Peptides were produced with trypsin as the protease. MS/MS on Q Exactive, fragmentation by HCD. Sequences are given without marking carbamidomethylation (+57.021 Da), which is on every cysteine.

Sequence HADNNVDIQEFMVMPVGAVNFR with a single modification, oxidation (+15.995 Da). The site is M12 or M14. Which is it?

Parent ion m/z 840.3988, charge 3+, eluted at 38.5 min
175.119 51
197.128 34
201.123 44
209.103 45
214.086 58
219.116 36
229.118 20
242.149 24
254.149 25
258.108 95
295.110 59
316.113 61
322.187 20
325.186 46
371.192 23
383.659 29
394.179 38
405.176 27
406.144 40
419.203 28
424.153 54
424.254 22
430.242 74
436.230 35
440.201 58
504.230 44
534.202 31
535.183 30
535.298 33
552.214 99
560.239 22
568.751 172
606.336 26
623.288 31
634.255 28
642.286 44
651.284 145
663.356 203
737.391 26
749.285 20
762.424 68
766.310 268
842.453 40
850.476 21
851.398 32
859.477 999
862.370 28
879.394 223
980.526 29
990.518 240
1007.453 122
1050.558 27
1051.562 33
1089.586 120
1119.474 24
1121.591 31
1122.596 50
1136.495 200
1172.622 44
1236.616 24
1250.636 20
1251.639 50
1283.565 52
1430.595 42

Site assignment: M12 (HADNNVDIQEFM(ox)VMPVGAVNFR). Checked against y9+ at 990.518, y10+ at 1089.586 and b12+ at 1430.595: M12 fits, no fit for M14.

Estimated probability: 99%
Identified fragments:
859.477,y8+
766.310,b7+
990.518,y9+
879.394,b8+
663.356,y6+
1136.495,b10+
568.751,b10++
651.284,b6+
1007.453,b9+
1089.586,y10+
552.214,b5+
258.108,internal-QE
430.242,y8++
762.424,y7+
295.110,internal-FM(ox)
440.201,b8++
424.153,internal-EFM(ox)
1283.565,b11+
175.119,y1+
325.186,internal-PVGA
209.103,b2+
1172.622,y11-CH4SO+
201.123,internal-DI-CO
504.230,b9++
642.286,b11++
1430.595,b12+
842.453,y8-NH3+
406.144,internal-EFM(ox)-H2O
394.179,internal-FM(ox)V
436.230,y3+
197.128,internal-PV
535.298,y4+
851.398,a8+
623.288,a6+
534.202,b5-H2O+
383.659,b7++
634.255,b6-NH3+
862.370,b8-NH3+
419.203,y3-NH3+
405.176,internal-QEF
606.336,y5+
254.149,internal-PVG
242.149,internal-IQ
1236.616,y11+
1119.474,b10-NH3+
371.192,internal-IQE
424.254,internal-PVGAV
560.239,b10-NH3++
322.187,y2+
749.285,b7-NH3+
229.118,internal-DI